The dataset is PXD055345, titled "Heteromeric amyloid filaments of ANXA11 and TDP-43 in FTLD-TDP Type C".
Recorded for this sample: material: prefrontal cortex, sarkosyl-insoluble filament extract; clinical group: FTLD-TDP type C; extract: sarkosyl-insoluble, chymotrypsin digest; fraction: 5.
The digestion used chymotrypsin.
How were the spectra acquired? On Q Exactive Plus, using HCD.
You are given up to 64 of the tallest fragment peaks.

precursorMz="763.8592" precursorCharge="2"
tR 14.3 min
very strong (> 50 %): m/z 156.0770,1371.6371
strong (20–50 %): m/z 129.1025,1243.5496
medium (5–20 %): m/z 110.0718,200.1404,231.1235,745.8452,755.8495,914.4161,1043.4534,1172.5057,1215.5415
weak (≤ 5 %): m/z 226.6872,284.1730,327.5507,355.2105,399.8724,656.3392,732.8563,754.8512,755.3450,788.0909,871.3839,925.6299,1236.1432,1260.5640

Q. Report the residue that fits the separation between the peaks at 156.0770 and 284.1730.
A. The spacing of 128.0960 matches lysine (K), whose residue mass is 128.0950.

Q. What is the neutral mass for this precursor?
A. 1525.704 Da = 2 × (m/z − 1.00728).

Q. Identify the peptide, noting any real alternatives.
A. REQLEEEEEAKH
Conf.: 99%
Close rivals: -

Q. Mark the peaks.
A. H immonium (110.0718) | y1 (156.0770) | internal-AK (200.1404) | y2 (284.1730) | y3 (355.2105) | b5 (656.3392) | parent-H2O^2 (754.8512) | parent-NH3^2 (755.3450) | parent-NH3^2 isotope (755.8495) | y7 (871.3839) | b7 (914.4161) | b8 (1043.4534) | b9 (1172.5057) | b10 (1243.5496) | b11 (1371.6371)